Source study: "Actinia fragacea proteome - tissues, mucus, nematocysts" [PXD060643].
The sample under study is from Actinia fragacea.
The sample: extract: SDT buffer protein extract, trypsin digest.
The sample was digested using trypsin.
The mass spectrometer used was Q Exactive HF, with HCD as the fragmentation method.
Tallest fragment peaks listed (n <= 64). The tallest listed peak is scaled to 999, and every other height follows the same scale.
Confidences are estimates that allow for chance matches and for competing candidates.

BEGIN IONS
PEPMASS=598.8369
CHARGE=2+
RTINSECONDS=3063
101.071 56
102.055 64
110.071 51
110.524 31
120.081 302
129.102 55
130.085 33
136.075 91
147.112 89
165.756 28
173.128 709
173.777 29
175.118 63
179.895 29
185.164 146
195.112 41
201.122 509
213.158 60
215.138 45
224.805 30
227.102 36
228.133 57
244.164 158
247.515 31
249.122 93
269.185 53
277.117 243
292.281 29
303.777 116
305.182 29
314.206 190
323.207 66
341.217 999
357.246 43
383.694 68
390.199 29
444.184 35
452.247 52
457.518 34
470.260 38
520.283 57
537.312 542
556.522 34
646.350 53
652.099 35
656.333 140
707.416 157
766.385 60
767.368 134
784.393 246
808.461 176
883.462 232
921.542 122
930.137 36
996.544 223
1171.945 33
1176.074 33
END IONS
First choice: SILVQWEPPK - secure
Modified residues: none | Elemental formula: C57H89N13O15 | Matched intensity: 63% | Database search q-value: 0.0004
Fragment ions:
immonium Q: 101.07
immonium E: 102.06
y1-H2O: 129.10
y1-NH3: 130.09
y1: 147.11
a2: 173.13
int. LV-CO: 185.16
int. PP: 195.11
b2: 201.12
int. LV: 213.16
int. EP: 227.10
int. VQ: 228.13
y2: 244.16
b3: 314.21
y3-H2O: 323.21
y3: 341.22
y6-H2O++: 383.69
int. QWE: 444.18
y4-H2O: 452.25
y4: 470.26
y5: 656.33
y6-H2O: 766.39
y6-NH3: 767.37
y6: 784.39
y7: 883.46
y8: 996.54